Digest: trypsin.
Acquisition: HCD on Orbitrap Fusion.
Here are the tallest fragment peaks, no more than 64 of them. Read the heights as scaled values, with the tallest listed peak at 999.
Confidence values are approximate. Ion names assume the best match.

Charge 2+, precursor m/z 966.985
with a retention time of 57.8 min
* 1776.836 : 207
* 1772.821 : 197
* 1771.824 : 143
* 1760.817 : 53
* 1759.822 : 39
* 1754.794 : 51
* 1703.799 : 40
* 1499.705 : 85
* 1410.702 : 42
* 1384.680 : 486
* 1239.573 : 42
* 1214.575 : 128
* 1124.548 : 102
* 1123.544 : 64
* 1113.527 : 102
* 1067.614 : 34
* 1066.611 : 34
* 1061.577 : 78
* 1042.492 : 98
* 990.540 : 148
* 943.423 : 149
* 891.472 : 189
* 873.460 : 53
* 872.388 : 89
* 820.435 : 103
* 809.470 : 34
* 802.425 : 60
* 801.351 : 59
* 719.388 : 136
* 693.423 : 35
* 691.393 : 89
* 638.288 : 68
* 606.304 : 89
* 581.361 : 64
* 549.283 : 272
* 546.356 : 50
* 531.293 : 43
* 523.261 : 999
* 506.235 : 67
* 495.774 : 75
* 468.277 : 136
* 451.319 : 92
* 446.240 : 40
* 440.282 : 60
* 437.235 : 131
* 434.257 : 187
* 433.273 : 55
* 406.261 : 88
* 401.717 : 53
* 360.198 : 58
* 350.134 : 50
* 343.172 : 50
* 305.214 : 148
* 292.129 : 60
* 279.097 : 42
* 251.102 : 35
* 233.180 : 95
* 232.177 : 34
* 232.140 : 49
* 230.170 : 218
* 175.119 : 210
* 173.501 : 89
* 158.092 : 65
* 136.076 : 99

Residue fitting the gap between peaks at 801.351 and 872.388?
The gap comes to 71.037. The residue that fits is alanine (A), residue mass 71.037.

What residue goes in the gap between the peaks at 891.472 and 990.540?
It works out to 99.068, which fits valine (V) (residue mass 99.068).

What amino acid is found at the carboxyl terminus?
R = arginine.

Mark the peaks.
175.12 y(1), 232.14 y(2), 360.20 y(3), 523.26 y(4), 638.29 y(5), 801.35 y(6), 872.39 y(7), 943.42 y(8), 1042.49 y(9), 1113.53 y(10), 1214.58 y(11), 1384.68 y(13), 1499.71 y(14), 434.26 b(1), 549.28 b(2), 606.30 b(3), 719.39 b(4), 820.44 b(5), 891.47 b(6), 990.54 b(7), 1061.58 b(8), 1410.70 b(11), 158.09 y(1)-17, 343.17 y(3)-17, 506.24 y(4)-17, 802.43 b(5)-18, 873.46 b(6)-18, 406.26 a(1), 691.39 a(4), 251.10 internal YD-28, 279.10 internal YD, 292.13 internal YQ, 350.13 internal AYD, 136.08 Y immonium, 305.21 whole tag

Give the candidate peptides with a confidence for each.
#1 (tmtpro)-EDGLTAVAAYDYQGR (confidence 0.99)

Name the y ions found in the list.
y1, y2, y3, y4, y5, y6, y7, y8, y9, y10, y11, y13 and y14.

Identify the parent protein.
Plexin-A1 (Plxna1, A0A8I6AGW9), residues 530 to 544.

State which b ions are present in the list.
b1, b2, b3, b4, b5, b6, b7, b8 and b11.